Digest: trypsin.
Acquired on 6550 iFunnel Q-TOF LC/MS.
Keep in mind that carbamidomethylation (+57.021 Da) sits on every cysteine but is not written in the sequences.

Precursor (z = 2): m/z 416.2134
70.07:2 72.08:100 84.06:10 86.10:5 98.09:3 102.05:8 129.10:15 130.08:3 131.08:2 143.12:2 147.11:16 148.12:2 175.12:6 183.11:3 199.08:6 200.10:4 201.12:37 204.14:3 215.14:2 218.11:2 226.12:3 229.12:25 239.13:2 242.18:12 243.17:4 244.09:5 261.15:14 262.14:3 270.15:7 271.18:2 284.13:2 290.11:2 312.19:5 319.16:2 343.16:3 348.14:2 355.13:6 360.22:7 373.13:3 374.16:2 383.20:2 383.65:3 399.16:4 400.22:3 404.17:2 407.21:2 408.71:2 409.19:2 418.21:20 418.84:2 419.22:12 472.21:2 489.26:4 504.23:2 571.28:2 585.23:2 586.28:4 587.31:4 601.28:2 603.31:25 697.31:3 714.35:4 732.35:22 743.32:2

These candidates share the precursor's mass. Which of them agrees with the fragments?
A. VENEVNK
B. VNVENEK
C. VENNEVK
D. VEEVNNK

A
Matching the b and y ions to the spectrum gives 9 for A, 1 for B, 5 for C and 5 for D.

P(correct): 99%
Peak annotations:
* 72.08 = V immonium
* 102.05 = E immonium
* 129.10 = y1-H2O
* 130.08 = y1-NH3
* 201.12 = a2
* 229.12 = b2
* 244.09 = internal EN
* 261.15 = y2
* 343.16 = b3
* 360.22 = y3
* 373.13 = internal ENE
* 407.21 = prec-H2O^2
* 472.21 = b4
* 489.26 = y4
* 571.28 = b5
* 586.28 = y5-NH3
* 603.31 = y5
* 714.35 = y6-H2O
* 732.35 = y6